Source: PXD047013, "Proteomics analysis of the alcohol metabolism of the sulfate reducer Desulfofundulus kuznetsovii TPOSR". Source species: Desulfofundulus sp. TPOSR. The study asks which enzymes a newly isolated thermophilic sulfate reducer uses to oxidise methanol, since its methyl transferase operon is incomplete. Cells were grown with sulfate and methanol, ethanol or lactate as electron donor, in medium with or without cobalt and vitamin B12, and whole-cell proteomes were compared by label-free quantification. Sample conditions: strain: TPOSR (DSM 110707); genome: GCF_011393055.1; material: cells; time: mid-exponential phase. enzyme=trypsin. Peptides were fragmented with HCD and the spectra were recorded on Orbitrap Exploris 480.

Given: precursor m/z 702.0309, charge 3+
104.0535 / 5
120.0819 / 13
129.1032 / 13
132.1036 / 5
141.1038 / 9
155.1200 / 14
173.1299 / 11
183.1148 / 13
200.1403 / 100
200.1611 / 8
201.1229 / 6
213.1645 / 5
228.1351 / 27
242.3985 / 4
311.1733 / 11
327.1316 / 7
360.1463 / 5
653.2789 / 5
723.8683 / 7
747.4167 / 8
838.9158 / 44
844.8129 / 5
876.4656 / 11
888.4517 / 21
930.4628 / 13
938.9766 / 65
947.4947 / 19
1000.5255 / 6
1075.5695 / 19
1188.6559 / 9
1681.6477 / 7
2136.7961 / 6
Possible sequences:
1. NITVTEEEIQAEIERMAK: 0.99
Mods: none
Molecular formula: C88H150N24O33S
Calculated mass: 2103.0518 Da
Share of listed intensity explained: 75%
Bond coverage: 9 of 17
Source protein: Trigger factor (tig, A0A1M6IYP4)
Peptide ends: one end was not made by the enzyme
Peak identities:
104.0535	M immonium
129.1032	y1-H2O
200.1403	a2
201.1229	y2-NH3
228.1351	b2
311.1733	b3-H2O
723.8683	y12^2
747.4167	y6
838.9158	y14^2
876.4656	y7
888.4517	y15^2
930.4628	y8-NH3
938.9766	y16^2
947.4947	y8
1075.5695	y9
1188.6559	y10